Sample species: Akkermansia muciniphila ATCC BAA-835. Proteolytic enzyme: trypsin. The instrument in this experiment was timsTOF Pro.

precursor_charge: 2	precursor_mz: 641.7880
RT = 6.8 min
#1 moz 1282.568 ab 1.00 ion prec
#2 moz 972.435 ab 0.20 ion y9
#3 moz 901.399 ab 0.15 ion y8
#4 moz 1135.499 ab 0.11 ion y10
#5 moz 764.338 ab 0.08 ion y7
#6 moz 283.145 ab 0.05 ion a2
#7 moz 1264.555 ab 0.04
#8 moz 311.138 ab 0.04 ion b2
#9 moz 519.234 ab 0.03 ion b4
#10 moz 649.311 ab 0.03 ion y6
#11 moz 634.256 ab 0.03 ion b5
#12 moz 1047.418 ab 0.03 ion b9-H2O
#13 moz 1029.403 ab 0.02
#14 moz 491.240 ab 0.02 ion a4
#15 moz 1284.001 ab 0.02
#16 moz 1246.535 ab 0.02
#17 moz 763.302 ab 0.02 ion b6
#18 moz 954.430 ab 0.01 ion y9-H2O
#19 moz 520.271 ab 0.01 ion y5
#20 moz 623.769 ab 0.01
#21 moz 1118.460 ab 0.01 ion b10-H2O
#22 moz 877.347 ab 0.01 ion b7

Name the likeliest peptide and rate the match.
FYAHDENSTAK
Posterior probability: 99%

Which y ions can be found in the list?
y5, y6, y7, y8, y9 and y10.

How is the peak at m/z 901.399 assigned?
m/z: 901.399 | Ion: y8 | Description: the last 8 residues (HDENSTAK), charge 1+

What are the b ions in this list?
b2, b4, b5, b6 and b7.